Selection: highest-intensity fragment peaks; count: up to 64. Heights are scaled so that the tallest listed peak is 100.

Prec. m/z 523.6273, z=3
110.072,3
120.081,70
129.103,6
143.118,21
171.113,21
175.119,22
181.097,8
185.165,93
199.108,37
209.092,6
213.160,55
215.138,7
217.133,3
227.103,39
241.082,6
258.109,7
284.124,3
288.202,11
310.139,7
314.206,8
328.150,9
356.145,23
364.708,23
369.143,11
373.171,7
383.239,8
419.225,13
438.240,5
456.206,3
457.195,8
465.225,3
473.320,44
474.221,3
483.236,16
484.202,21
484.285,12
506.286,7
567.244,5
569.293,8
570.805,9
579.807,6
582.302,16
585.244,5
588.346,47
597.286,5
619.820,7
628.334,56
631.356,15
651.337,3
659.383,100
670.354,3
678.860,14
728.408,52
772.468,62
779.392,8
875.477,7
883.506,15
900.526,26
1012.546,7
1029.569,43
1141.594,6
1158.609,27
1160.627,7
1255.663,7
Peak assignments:
mz,ion
175.119,y1 +R
288.202,y2 +L
473.320,y3 +K[Carbamidomethyl]
588.346,y4 +D
659.383,y5 +A
772.468,y6 +L
900.526,y7 +Q
1029.569,y8 +E
1158.609,y9 +E
579.807,y9++
1255.663,y10 +P
628.334,y10++
419.225,y10+++
678.860,y11++ +T
213.160,b2 +VL
314.206,b3 +T
883.506,y7-NH3
1012.546,y8-NH3
506.286,y8-H2O++
1141.594,y9-NH3
570.805,y9-H2O++
619.820,y10-NH3++
651.337,b6-H2O
779.392,b7-H2O
185.165,a2
171.113,internal TP-CO
181.097,internal TP-H2O
199.108,internal TP
209.092,internal PE-H2O
215.138,internal LT
227.103,internal PE
258.109,internal EQ
310.139,internal TPE-H2O
328.150,internal TPE
356.145,internal PEE
457.195,internal TPEE
484.202,internal PEEQ
597.286,internal PEEQL
Interpretation: VLTPEEQLADK[Carbamidomethyl]LR
Conf.: 0.90
PTMs: carbamidomethylation on K11 | Theoretical neutral mass: 1567.8570 Da | Precursor error: +2.0 ppm | Intensity explained: 73% | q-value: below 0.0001 | Protein's organism: Homo sapiens | Neutral mass: 1567.860 Da

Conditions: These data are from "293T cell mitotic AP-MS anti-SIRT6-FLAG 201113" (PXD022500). organism=Homo sapiens. Recorded for this sample: strain: HEK293T; material: cells; treatment: paclitaxel (mitotic arrest); time: mitosis; medium: DMEM with 10% fetal bovine serum; extract: anti-FLAG immunoprecipitation, in-gel digest. Digested with trypsin. Fragmentation by HCD; spectra measured on Q Exactive HF.